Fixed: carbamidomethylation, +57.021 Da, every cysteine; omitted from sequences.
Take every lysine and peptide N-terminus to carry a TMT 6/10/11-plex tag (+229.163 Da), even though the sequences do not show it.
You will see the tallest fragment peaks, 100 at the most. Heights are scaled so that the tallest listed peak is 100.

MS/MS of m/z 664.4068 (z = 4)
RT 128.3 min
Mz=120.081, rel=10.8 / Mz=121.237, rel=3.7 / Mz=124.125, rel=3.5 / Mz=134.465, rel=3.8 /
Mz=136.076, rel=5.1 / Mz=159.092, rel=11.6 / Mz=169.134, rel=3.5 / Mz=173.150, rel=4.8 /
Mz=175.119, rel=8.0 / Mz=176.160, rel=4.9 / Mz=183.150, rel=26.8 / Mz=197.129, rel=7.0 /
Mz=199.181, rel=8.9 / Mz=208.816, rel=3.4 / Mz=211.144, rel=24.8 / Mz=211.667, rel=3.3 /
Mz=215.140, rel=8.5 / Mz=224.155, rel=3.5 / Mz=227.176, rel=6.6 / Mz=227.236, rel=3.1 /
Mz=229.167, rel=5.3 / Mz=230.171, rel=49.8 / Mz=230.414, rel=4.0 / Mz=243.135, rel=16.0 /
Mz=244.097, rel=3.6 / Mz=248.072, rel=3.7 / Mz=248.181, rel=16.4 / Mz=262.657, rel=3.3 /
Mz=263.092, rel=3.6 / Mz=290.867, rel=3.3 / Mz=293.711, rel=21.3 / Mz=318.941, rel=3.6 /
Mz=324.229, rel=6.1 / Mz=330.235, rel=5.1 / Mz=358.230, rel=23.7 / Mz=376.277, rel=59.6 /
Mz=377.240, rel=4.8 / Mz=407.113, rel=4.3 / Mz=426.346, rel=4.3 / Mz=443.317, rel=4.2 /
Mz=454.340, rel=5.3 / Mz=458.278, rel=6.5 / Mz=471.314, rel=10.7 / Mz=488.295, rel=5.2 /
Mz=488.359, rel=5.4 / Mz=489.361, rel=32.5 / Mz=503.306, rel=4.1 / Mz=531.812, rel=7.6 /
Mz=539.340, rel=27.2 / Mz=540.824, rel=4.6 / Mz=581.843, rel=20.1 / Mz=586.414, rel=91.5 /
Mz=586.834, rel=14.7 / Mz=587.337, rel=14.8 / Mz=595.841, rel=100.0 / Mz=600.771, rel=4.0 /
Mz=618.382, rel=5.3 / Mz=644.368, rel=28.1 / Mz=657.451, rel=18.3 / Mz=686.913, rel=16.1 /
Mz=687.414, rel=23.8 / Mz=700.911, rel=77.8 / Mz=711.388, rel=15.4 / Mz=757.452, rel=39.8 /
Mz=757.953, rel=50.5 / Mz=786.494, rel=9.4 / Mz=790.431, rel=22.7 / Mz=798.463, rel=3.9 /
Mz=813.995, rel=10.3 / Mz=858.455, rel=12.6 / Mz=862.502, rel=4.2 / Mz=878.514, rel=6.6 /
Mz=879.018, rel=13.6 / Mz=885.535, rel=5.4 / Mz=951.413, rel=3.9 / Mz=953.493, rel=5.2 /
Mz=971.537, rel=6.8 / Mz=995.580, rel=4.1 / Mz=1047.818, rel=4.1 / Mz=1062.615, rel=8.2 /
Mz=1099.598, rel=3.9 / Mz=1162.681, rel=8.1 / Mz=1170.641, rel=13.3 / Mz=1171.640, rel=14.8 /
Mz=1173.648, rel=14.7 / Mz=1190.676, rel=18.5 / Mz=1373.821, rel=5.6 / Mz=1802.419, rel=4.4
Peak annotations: 376.28 (y1 +K); 489.36 (y2 +L); 586.41 (y3 +P); 293.71 (y3(2+)); 657.45 (y4 +A); 786.49 (y5 +E); 862.50 (b5); 488.30 (b6(2+) +L); 1062.62 (b7 +S); 531.81 (b7(2+)); 1190.68 (b8 +Q); 595.84 (b8(2+)); 644.37 (b9(2+) +P); 700.91 (b10(2+) +I); 757.45 (b11(2+) +L); 814.00 (b12(2+) +L); 878.51 (b13(2+) +E); 1173.65 (b8-17); 586.83 (b8-18(2+)); 1162.68 (a8); 885.54 (p(3+)); 183.15 (internal-PI-28); 199.18 (internal-IL-28); 211.14 (internal-PI); 215.14 (internal-EI-28); 227.18 (internal-IL); 243.14 (internal-EI); 324.23 (internal-PIL); 120.08 (immonium F); 230.17 (whole tag); 587.34 (b8-18(2+) 13C); 757.95 (b11(2+) 13C); 879.02 (b13(2+) 13C)
Proposed peptide: SREIFLSQPILLELEAPLK (confidence 0.99)
Precursor error: +5.9 ppm; Explained intensity: 66%; Backbone bonds with an ion: 14 of 18; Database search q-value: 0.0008
Further peaks fit a co-eluting peptide: QIFGDYK (2+, m/z 664.89): 471.31 (b2); 539.34 (y2); 618.38 (b3); 711.39 (y4); 790.43 (b5); 858.46 (y5); 953.49 (b6); 971.54 (y6)

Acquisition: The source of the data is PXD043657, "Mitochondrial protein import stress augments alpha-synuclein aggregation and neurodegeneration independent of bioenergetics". The sample derives from Mus musculus. Conditions of this sample: material: spinal cord, Triton X-100 insoluble fraction; extract: 0.5% Triton X-100 insoluble fraction. Digestion protease: trypsin. Mass spectrometer: Orbitrap Fusion Lumos.